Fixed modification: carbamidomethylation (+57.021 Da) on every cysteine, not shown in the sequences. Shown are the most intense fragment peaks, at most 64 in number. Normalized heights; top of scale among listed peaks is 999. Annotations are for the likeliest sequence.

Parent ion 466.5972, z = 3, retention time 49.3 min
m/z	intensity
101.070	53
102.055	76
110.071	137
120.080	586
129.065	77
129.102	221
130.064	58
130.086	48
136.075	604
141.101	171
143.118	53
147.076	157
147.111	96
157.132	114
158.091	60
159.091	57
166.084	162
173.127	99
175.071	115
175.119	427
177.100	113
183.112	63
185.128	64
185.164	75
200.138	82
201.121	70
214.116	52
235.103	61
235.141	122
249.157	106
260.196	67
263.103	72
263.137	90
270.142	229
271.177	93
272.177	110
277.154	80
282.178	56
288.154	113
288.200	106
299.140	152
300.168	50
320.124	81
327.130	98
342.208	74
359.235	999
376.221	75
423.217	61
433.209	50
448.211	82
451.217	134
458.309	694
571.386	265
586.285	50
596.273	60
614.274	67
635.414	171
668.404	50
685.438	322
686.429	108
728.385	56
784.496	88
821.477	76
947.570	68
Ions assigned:
m/z 175.119: y1
m/z 288.200: y2
m/z 359.235: y3
m/z 458.309: y4
m/z 571.386: y5
m/z 685.438: y6
m/z 784.496: y7
m/z 947.570: y8
m/z 175.071: b2
m/z 288.154: b3
m/z 451.217: b4
m/z 614.274: b5
m/z 158.091: y1-NH3
m/z 271.177: y2-NH3
m/z 342.208: y3-NH3
m/z 668.404: y6-NH3
m/z 270.142: b3-H2O
m/z 433.209: b4-H2O
m/z 596.273: b5-H2O
m/z 147.076: a2
m/z 586.285: a5
m/z 157.132: AI-CO internal
m/z 173.127: SL-CO internal
m/z 183.112: SL-H2O internal
m/z 185.128: AI internal
m/z 201.121: SL internal
m/z 214.116: VN internal
m/z 235.141: YV-CO internal
m/z 249.157: LY-CO internal
m/z 263.137: YV internal
m/z 277.154: LY internal
m/z 299.140: YY-CO internal
m/z 327.130: YY internal
m/z 136.075: imm(Y)
Leading candidate: SSLYYVNLVAIR (prob. 0.99)
Mods: none
Elemental formula: C65H104N16O18
Calculated monoisotopic mass: 1396.7715 Da
Mass error: -1.2 ppm
Explained intensity: 65%
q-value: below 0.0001

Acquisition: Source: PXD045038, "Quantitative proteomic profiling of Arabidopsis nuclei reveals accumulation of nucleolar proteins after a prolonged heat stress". Sample origin: Arabidopsis thaliana. The study asks how heat stress changes the nuclear proteome of Arabidopsis seedlings. Nuclei were isolated from 15-day-old Col-0 seedlings at 22 °C, after 37 °C for 4 h or 24 h, and after 24 h recovery at 22 °C, with three biological replicates each, and analysed by label-free quantification. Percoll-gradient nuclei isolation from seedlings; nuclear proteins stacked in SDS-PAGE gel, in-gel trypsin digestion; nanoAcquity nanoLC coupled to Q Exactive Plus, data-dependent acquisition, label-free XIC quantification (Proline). Cleavage enzyme: trypsin. The mass spectrometer used for acquisition was Q Exactive Plus.